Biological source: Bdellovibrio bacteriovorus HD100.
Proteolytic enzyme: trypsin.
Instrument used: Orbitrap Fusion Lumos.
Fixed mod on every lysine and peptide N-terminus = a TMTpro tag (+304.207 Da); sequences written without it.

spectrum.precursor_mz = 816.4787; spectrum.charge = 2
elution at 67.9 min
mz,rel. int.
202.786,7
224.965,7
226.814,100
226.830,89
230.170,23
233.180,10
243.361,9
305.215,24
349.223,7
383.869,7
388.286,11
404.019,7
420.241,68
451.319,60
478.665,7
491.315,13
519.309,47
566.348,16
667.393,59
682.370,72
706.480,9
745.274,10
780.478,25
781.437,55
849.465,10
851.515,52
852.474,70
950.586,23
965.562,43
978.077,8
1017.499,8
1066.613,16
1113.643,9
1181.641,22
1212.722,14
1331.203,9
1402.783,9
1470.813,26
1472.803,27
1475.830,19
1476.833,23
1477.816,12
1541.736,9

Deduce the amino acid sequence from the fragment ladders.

Precursor neutral mass is 1630.943 Da (m/z 816.4787, charge state 2+).

From a start of water plus a proton (19.018), the y ions read from the C-terminal end:
y1 451.319: +432.301 = K(+304.21)
y2 566.348: +115.029 = D
y3 667.393: +101.045 = T
y4 780.478: +113.085 = L/I
y5 851.515: +71.037 = A
y6 950.586: +99.071 = V
y7 1113.643: +163.057 = Y
y8 1212.722: +99.079 = V
The whole peptide (MH+) lies 419.23 above the last y ion, matching D with the terminal +304.21

Reading the b ions from the N-terminus, with a proton (1.007) as the start:
b1 420.241: +419.234 = D with the terminal +304.21
b2 519.309: +99.068 = V
b3 682.370: +163.061 = Y
b4 781.437: +99.067 = V
b5 852.474: +71.037 = A
b6 965.562: +113.088 = L/I
b7 1066.613: +101.051 = T
b8 1181.641: +115.028 = D
From the last b ion to the whole peptide (MH+ - H2O): 432.30 = K(+304.21)

The peptide that matches is DVYVAITDK, with a calculated mass of 1630.943 Da. The ladders do not distinguish L from I.

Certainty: confident
Peak assignments:
* 305.215 = tag ion
* 420.241 = b_1
* 451.319 = y_1
* 491.315 = a_2
* 519.309 = b_2
* 566.348 = y_2
* 667.393 = y_3
* 682.370 = b_3
* 780.478 = y_4
* 781.437 = b_4
* 851.515 = y_5
* 852.474 = b_5
* 950.586 = y_6
* 965.562 = b_6
* 1066.613 = b_7
* 1113.643 = y_7
* 1181.641 = b_8
* 1212.722 = y_8